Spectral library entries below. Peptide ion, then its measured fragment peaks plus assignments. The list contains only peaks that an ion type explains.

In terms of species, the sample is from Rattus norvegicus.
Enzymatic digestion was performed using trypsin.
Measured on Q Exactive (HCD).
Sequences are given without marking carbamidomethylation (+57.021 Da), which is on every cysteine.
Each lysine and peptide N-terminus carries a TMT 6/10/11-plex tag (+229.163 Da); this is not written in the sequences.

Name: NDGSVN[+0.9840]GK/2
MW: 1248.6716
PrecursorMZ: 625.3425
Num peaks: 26
230.1699 48 cleaved tag
316.2177 5 a1
344.2126 13 b1
376.2751 7 y1
433.2966 100 y2
459.2394 38 b2
516.2607 6 b3
530.3124 1 y3-H2O
531.2968 3 y3-NH3
548.3234 30 y3
575.2981 6 a4
585.2827 2 b4-H2O
603.2927 20 b4
616.3366 7 parent-H2O²⁺
616.8290 10 parent-NH3²⁺
647.3914 6 y4
674.3658 10 a5
684.3502 2 b5-H2O
702.3608 14 b5
734.4234 3 y5
791.4445 18 y6
799.3784 2 b6-H2O
800.3603 3 b6-NH3
817.3876 54 b6
874.4094 3 b7
906.4733 5 y7
Estimated probability: 99%

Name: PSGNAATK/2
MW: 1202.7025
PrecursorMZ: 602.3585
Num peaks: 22
230.1697 100 cleaved tag
376.2743 35 y1
386.2593 6 a2
414.2545 9 b2
471.2762 2 b3
477.3229 20 y2
548.3579 19 y3
557.3229 8 a4
585.3169 17 b4
593.3551 16 parent-H2O²⁺
593.8433 15 parent-NH3²⁺
619.3963 13 y4
628.3607 9 a5
656.3558 19 b5
699.3987 6 a6
715.4294 6 y5-H2O
727.3929 25 b6
733.4402 7 y5
790.4582 14 y6
800.4485 3 a7
828.4406 13 b7
877.4935 12 y7
Estimated probability: 99%

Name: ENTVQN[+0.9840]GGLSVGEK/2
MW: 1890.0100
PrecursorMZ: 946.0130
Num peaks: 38
230.1700 85 cleaved tag
331.2179 13 a1
359.2124 34 b1
376.2755 46 y1
473.2551 28 b2
505.3183 11 y2
546.3087 20 a3
556.2936 6 b3-H2O
562.3392 57 y3
574.3029 49 b3
645.3760 18 a4
655.3614 6 b4-H2O
661.4080 16 y4
673.3719 47 b4
748.4402 21 y5
773.4362 11 a5
801.4293 42 b5
861.5234 6 y6
899.4302 8 b6-NH3
916.4565 93 b6
918.5466 8 y7
937.0085 17 parent-H2O²⁺
957.5583 3 y8-H2O
973.4815 6 b7
975.5667 100 y8
1030.5005 9 b8
1073.5670 3 y9-NH3
1090.5924 42 y9
1143.5841 3 b9
1200.6381 7 y10-H2O
1201.6218 11 y10-NH3
1218.6538 22 y10
1230.6151 9 b10
1317.7207 7 y11
1329.6888 6 b11
1418.7598 4 y12
1515.7473 4 b13
1532.8019 8 y13
Estimated probability: 99%